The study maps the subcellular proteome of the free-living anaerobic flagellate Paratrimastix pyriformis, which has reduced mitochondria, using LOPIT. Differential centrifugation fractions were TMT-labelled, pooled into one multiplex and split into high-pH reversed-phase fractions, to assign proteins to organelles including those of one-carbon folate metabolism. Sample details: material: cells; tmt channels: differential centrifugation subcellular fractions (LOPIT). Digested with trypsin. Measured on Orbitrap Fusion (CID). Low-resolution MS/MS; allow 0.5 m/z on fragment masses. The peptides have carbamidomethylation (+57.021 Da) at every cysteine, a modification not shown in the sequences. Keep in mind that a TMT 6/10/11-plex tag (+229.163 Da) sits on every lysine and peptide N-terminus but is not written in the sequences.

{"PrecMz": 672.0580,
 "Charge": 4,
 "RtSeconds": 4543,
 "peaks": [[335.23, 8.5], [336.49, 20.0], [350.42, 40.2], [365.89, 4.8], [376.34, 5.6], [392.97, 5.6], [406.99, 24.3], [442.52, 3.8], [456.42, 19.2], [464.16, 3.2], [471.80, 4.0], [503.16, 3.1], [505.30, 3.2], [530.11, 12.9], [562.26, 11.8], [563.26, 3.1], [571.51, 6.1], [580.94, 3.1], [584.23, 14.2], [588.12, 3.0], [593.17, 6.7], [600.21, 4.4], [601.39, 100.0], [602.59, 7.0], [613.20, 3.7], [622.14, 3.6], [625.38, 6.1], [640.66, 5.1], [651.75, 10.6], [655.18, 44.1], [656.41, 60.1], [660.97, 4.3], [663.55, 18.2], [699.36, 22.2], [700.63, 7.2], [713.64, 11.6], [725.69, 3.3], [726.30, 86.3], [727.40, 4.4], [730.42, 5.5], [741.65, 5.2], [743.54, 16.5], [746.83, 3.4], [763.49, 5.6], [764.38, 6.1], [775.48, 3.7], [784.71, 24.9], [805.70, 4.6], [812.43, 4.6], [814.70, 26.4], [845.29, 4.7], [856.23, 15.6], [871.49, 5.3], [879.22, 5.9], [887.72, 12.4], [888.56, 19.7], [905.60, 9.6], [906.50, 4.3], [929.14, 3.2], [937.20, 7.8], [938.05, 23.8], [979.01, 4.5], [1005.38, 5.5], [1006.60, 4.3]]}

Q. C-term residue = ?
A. Arginine, i.e. R.

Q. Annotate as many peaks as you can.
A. {"y2": 335.23, "y3": 464.16, "y4": 593.17, "y5": 730.42, "y6": 845.29, "y7": 1005.38, "y11(2+)": 713.64, "y13(2+)": 814.70, "y14(2+)": 887.72, "b2": 505.30, "b3": 562.26, "b4": 699.36, "b4(2+)": 350.42, "b5": 812.43, "b5(2+)": 406.99, "b6(2+)": 456.42, "b7(2+)": 530.11, "b12(2+) or b18(3+)": 784.71, "b3+i": 563.26}

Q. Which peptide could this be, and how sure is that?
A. QFGHIVM[Oxidation]TTSYGICDHEECR
Est. probability: 99%
Close rivals: none close

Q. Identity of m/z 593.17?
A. m/z 593.17, ion y4, the last 4 residues (EECR), charge 1+.

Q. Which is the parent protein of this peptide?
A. 40S ribosomal protein S15a (PAPYR_7489, A0ABQ8UJZ8), residues 98 to 117.

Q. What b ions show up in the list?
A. b2, b3, b4, b5, b6 and b7.

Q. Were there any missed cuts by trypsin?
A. Count: 0.